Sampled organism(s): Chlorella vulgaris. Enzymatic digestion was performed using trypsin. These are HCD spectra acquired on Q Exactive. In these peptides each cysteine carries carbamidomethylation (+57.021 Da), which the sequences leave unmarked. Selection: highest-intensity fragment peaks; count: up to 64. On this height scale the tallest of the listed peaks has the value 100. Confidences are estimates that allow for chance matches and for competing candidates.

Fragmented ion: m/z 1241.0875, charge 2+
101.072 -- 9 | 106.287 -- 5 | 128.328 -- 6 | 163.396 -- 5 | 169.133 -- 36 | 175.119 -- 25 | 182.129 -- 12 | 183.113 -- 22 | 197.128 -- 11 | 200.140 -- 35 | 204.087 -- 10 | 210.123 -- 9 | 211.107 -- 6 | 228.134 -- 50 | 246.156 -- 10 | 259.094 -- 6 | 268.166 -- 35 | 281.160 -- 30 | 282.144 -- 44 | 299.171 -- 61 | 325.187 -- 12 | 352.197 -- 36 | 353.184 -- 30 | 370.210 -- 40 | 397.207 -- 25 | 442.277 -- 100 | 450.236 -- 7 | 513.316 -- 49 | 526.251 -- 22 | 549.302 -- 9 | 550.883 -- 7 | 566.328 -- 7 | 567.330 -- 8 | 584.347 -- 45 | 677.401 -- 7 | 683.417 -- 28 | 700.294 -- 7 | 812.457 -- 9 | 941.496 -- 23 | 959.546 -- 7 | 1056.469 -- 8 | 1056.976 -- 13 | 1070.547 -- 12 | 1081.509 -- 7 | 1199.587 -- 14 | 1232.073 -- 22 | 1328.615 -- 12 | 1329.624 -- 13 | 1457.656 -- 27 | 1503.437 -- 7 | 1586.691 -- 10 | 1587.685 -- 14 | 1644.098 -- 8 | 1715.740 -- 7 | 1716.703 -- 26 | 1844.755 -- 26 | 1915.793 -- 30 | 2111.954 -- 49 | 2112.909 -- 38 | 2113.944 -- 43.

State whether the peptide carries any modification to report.
None to report.

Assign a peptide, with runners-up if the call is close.
#1 QVAAPVAEEEEEEEEEVAAPVAR - 99%

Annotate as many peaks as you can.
[(175.119, "y1"), (246.156, "y2"), (442.277, "y4"), (513.316, "y5"), (584.347, "y6"), (683.417, "y7"), (812.457, "y8"), (941.496, "y9"), (1070.547, "y10"), (1199.587, "y11"), (1328.615, "y12"), (1457.656, "y13"), (1586.691, "y14"), (1715.740, "y15"), (2111.954, "y19"), (1056.469, "y19^2+"), (228.134, "b2"), (299.171, "b3"), (370.210, "b4"), (566.328, "b6"), (567.330, "y6-17"), (210.123, "b2-18"), (211.107, "b2-17"), (281.160, "b3-18"), (282.144, "b3-17"), (352.197, "b4-18"), (353.184, "b4-17"), (450.236, "b5-17"), (549.302, "b6-17"), (101.072, "a1"), (200.140, "a2"), (1232.073, "precursor-18^2+"), (169.133, "internal PV-28"), (197.128, "internal PV"), (259.094, "internal EE"), (268.166, "internal APV"), (397.207, "internal PVAE"), (526.251, "internal PVAEE"), (1056.976, "y19^2+ 13C"), (1329.624, "y12 13C"), (1587.685, "y14 13C")]

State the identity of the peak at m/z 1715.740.
The annotation at m/z 1715.740 is y15, which stands for the last 15 residues (EEEEEEEEVAAPVAR), charge 1+.

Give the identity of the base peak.
The peak at m/z 442.277 is assigned to y4, which represents the last 4 residues (PVAR), charge 1+.

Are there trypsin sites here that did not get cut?
None.

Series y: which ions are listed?
y1, y2, y4, y5, y6, y7, y8, y9, y10, y11, y12, y13, y14, y15 and y19.